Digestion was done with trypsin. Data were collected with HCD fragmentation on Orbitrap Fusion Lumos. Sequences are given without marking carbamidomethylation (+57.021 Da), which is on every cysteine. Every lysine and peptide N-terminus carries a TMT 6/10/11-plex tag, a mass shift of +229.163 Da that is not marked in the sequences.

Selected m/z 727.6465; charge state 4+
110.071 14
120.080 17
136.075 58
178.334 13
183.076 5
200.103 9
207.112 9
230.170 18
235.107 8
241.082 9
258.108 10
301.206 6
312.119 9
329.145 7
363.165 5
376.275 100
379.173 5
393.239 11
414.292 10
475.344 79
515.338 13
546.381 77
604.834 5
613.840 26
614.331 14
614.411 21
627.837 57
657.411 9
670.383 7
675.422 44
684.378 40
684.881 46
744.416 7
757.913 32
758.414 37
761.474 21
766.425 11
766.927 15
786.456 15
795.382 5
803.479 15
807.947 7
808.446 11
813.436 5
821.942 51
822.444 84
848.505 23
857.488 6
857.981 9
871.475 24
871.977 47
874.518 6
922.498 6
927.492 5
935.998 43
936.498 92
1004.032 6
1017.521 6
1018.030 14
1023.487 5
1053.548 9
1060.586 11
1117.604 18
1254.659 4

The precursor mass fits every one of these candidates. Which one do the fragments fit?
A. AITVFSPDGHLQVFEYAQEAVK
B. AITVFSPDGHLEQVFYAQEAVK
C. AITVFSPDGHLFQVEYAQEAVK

Choice C, AITVFSPDGHLFQVEYAQEAVK. Count of matched b and y ions: 20 for A, 19 for B and 22 for C.

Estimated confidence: 0.99
Interpreted peaks:
ion	m/z
Imm-H	110.071
Imm-F	120.080
Imm-Y	136.075
int(AQ)	200.103
int(FS-CO)	207.112
tag ion	230.170
int(FS)	235.107
int(QE)	258.108
b1	301.206
int(AQE)	329.145
int(YAQ)	363.165
y1	376.275
y5-H2O^2+	393.239
b2	414.292
y2	475.344
b3	515.338
y3	546.381
b4	614.411
b10^2+	627.837
y4-H2O	657.411
y4	675.422
b11^2+	684.378
b11^2+ isotope	684.881
b12^2+	757.913
b12^2+ isotope	758.414
b5	761.474
y5-NH3	786.456
y5	803.479
b13-NH3^2+	813.436
b13^2+	821.942
b13^2+ isotope	822.444
b6	848.505
y6-NH3	857.488
b14^2+	871.475
b14^2+ isotope	871.977
y6	874.518
b15-NH3^2+	927.492
b15^2+	935.998
b15^2+ isotope	936.498
b16^2+	1017.521
b16^2+ isotope	1018.030
b8	1060.586
b9	1117.604
b10	1254.659